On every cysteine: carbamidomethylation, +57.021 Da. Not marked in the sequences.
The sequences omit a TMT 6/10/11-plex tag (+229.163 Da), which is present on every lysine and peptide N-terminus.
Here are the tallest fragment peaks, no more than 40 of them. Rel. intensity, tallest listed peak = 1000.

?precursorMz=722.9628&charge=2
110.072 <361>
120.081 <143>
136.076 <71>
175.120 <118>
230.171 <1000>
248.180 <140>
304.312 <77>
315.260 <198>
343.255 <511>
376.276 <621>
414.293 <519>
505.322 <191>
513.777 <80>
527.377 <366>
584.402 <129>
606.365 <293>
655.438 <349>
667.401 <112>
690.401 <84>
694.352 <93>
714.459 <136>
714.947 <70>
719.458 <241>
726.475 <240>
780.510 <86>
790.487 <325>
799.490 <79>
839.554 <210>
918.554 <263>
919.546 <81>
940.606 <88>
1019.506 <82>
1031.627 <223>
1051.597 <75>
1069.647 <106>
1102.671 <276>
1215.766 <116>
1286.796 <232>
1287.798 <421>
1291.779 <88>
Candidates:
* LALQALTEK | secure
Modified residues: only the fixed ones
Elemental formula: C60[13C]8H119N13[15N]2O18
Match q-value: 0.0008
Source protein: Cytoskeleton-associated protein 4 (Ckap4, D3ZH41)
Protein's organism: Rattus norvegicus
Measured neutral mass: 1443.911 Da
Fragment annotation: 230.17 tag ion, 376.28 y1, 414.29 b2, 343.26 b1, 527.38 b3, 655.44 b4, 790.49 y5, 606.37 y3, 1102.67 y8, 918.55 y6, 719.46 y4, 726.48 b5, 1031.63 y7, 839.55 b6, 315.26 a1, 505.32 y2, 714.46 p-NH3^2, 1069.65 b8, 940.61 b7

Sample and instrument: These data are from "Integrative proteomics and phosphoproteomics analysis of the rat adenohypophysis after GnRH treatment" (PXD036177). Material from Rattus norvegicus was analysed. Sample details: material: adenohypophysis; multiplexed conditions: negative control and GnRH (gonadorelin) treated. The proteins had been digested by trypsin. MS instrument: Q Exactive HF | fragmentation: HCD.